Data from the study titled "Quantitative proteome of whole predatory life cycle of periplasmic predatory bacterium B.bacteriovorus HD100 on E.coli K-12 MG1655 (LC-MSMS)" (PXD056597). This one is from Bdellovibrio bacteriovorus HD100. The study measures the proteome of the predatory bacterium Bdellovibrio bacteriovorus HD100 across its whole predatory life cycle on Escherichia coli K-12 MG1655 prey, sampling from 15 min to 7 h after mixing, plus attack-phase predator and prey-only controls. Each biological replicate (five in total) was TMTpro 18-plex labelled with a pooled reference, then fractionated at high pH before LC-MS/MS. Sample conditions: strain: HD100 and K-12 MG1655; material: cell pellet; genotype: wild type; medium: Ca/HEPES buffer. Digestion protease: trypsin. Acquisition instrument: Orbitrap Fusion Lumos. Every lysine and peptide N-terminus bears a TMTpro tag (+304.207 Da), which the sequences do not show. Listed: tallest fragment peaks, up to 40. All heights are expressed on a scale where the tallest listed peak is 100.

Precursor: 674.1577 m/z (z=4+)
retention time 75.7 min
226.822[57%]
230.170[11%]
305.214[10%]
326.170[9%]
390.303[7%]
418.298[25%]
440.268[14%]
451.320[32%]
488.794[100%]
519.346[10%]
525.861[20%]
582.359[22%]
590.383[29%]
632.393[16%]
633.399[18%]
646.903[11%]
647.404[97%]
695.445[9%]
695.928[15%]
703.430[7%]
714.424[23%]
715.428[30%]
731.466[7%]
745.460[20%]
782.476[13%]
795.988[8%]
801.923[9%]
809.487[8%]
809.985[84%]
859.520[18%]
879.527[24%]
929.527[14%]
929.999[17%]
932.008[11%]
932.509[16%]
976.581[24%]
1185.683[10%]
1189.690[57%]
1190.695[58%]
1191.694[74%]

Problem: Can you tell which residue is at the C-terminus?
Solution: Lysine, i.e. K.

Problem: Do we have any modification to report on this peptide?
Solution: None to report.

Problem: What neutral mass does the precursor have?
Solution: The calculation (m/z − 1.00728) × 4 returns 2692.602 Da.

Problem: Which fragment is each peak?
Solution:
451.320  y1
582.359  y2
695.445  y3
782.476  y4
879.527  y5
440.268  y5²⁺
976.581  y6
488.794  y6²⁺
519.346  b2
525.861  b4²⁺
590.383  b5²⁺
647.404  b6²⁺
695.928  b7²⁺
745.460  b8²⁺
809.985  b9²⁺
859.520  b10²⁺
326.170  int(PVE)
305.214  intact tag

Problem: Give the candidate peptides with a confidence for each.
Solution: {"TLVKENPVEVPPSLMK": 0.98}